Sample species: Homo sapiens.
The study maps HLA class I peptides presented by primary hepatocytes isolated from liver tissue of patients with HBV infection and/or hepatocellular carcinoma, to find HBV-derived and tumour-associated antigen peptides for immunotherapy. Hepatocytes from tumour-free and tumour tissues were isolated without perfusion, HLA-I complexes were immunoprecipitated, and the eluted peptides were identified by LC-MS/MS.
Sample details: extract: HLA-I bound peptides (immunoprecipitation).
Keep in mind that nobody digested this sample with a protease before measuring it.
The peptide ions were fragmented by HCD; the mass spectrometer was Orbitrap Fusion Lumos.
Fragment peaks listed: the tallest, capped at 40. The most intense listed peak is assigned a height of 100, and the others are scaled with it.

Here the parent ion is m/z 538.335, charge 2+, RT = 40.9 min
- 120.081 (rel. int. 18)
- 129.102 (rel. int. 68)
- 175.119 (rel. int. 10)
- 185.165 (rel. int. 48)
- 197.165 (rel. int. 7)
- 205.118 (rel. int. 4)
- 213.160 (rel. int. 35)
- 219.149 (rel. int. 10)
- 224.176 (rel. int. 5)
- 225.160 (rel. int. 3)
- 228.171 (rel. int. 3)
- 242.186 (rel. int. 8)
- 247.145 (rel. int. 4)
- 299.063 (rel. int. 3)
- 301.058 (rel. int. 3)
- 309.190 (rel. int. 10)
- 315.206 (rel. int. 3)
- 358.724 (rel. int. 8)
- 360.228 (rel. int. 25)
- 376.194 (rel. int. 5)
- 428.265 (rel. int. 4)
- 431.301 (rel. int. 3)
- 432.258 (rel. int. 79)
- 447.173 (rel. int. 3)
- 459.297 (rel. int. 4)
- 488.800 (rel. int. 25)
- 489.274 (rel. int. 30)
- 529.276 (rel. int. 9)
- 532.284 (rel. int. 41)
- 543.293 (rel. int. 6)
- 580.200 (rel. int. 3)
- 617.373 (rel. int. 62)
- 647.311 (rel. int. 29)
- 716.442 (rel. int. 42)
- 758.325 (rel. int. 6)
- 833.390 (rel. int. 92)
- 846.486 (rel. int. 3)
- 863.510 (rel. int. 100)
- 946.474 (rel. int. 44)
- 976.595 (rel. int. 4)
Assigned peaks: {"y1": 175.119, "y4": 489.274, "y5": 617.373, "y5 2+": 309.190, "y6": 716.442, "y6 2+": 358.724, "y7": 863.510, "y7 2+": 432.258, "y8": 976.595, "y8 2+": 488.800, "b2": 213.160, "b3": 360.228, "b4": 459.297, "y7-NH3": 846.486, "a2": 185.165, "a4": 431.301, "FV-CO internal": 219.149, "VK internal": 228.171, "FV internal": 247.145, "immonium F": 120.081}
Proposed sequence: VIFVKSVQR
Confidence: very high
Formula: C50H86N14O12
Intensity explained: 60%
Bond coverage: 6 of 8
Protein match: Spliceosome RNA helicase DDX39B (DDX39B, Q13838)
Precursor neutral mass: 1074.655 Da
Another precursor seems to contribute: KLWDGVSNR (2+, m/z 537.79): b2 242.186, y3 376.194, b3 428.265, y5 532.284, b4 543.293, y6 647.311, y7 833.390, y8 946.474